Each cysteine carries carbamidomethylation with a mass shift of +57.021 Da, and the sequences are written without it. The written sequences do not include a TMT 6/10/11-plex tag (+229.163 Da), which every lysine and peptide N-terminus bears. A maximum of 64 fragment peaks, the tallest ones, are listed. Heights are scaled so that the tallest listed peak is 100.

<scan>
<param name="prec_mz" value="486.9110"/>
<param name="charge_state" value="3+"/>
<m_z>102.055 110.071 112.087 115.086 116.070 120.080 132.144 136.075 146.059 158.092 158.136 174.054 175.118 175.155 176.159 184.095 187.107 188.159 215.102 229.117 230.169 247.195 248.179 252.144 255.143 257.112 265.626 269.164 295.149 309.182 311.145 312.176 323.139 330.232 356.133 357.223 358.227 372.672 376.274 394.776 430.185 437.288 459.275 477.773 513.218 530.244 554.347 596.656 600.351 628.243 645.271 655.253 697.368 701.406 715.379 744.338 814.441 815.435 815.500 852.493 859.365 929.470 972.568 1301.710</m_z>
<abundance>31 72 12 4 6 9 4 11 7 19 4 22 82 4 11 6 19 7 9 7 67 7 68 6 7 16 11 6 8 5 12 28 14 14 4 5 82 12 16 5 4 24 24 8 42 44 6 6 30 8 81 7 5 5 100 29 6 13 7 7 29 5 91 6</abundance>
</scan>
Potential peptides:
1. QELDVDW(diox)HR 90%
Modifications: dioxidation on W7 | Molecular formula: C60[13C]4H96N17[15N]O21 | Monoisotopic mass: 1457.7102 Da | Error: +0.7 ppm | Bond coverage: 7 of 8 | From protein: Sodium/potassium-transporting ATPase subunit alpha (NEMVEDRAFT_v1g186331, A7S6M1) | Position in protein: 65-73 | Taxon: Nematostella vectensis | Order not shown by the fragments: E2-L3
Interpreted peaks:
| m/z | ion |
|---|---|
| 715.379 | b4 |
| 175.118 | y1 |
| 358.227 | b1 |
| 645.271 | y4 |
| 110.071 | imm. H |
| 230.169 | intact tag |
| 530.244 | y3 |
| 513.218 | y3-NH3 |
| 102.055 | imm. E |
| 600.351 | b3 |
| 744.338 | y5 |
| 859.365 | y6 |
| 312.176 | y2 |
| 459.275 | a2 |
| 187.107 | internal DV-CO |
| 158.092 | y1-NH3 |
| 257.112 | y3-NH3++ |
| 330.232 | a1 |
| 323.139 | y4++ |
| 112.087 | imm. R-NH3 |
| 372.672 | y5++ |
| 265.626 | y3++ |
| 215.102 | internal DV |
| 628.243 | y4-NH3 |
| 295.149 | y2-NH3 |
| 229.117 | internal LD |
| 814.441 | b5 |
| 929.470 | b6 |
| 697.368 | b4-H2O |
| 430.185 | y6++ |
| 356.133 | internal W(diox)H |

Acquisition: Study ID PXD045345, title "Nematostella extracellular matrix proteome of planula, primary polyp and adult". The sample derives from Nematostella vectensis. Recorded for this sample: material: decellularized mesoglea (extracellular matrix). Enzyme used for proteolysis: trypsin. Spectrometer: Q Exactive.